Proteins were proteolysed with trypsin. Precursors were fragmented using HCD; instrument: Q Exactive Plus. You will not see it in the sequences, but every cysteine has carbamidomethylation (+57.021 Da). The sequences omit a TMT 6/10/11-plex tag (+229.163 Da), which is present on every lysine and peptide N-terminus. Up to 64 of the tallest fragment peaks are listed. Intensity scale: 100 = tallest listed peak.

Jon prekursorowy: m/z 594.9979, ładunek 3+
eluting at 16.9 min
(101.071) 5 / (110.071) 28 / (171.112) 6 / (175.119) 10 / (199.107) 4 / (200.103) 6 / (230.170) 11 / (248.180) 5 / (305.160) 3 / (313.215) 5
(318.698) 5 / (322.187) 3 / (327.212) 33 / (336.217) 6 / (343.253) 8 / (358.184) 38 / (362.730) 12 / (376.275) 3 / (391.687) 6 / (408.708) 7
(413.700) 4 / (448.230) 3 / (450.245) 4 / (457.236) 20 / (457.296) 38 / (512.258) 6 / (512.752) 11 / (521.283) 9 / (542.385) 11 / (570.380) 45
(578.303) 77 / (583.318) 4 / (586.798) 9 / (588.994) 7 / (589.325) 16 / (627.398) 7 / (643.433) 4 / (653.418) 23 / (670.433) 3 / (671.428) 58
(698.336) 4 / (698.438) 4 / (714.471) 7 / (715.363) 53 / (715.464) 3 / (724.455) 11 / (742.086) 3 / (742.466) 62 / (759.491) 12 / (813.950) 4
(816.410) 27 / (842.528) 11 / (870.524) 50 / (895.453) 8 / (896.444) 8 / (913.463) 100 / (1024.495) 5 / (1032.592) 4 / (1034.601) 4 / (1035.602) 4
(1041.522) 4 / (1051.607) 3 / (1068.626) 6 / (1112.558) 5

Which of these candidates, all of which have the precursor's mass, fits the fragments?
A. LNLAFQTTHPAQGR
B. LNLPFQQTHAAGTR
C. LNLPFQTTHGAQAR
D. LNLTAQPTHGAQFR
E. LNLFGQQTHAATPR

The peptide is LNLTAQPTHGAQFR (D). The matched b and y ions number 4 for A, 4 for B, 4 for C, 20 for D and 4 for E.

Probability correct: 99%
Identified fragments: 101.07 is immonium Q, 110.07 is immonium H, 171.11 is internal-PT-CO, 175.12 is y1, 199.11 is internal-PT, 200.10 is internal-AQ, 230.17 is tag ion, 305.16 is y2-NH3, 322.19 is y2, 343.25 is b1, 358.18 is y6 2+, 408.71 is y7 2+, 448.23 is y8-H2O 2+, 450.25 is y3, 457.24 is y8 2+, 457.30 is b2, 512.26 is y9-H2O 2+, 512.75 is y9-NH3 2+, 521.28 is y4, 542.39 is a3, 570.38 is b3, 578.30 is y5, 588.99 is precursor-H2O 3+, 589.33 is precursor-NH3 3+, 643.43 is a4, 653.42 is b4-H2O, 671.43 is b4, 698.34 is y6-NH3, 714.47 is a5, 715.36 is y6, 724.46 is b5-H2O, 742.47 is b5, 816.41 is y7, 842.53 is a6, 870.52 is b6, 895.45 is y8-H2O, 896.44 is y8-NH3, 913.46 is y8, 1024.50 is y9-NH3, 1041.52 is y9, 1051.61 is b8-NH3, 1068.63 is b8, 1112.56 is y10